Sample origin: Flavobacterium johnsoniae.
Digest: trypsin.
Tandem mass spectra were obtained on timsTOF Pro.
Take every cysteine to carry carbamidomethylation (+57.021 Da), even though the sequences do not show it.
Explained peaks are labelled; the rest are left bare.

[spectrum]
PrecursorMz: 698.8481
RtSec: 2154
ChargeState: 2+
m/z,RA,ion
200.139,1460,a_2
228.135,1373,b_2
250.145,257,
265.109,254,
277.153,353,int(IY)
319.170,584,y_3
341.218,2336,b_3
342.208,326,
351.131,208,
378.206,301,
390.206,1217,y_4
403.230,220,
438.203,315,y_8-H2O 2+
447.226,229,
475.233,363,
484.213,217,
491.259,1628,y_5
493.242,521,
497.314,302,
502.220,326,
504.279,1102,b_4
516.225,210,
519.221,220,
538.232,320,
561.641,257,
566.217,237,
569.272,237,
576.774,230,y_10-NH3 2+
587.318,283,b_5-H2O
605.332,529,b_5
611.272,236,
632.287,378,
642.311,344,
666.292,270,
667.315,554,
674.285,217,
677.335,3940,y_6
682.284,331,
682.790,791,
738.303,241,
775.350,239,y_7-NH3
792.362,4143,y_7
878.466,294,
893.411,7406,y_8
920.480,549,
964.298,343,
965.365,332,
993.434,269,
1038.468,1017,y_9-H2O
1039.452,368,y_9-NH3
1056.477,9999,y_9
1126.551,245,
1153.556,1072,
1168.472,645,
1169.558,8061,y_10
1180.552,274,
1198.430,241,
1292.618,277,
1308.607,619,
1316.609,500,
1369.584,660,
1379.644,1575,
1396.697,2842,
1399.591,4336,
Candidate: NIIYTDWTASGR, probability 0.99
Modified residues: none
Formula: C62H93N17O20
Precursor mass error: +2.4 ppm
Organism: Flavobacterium johnsoniae
Neutral mass: 1395.682 Da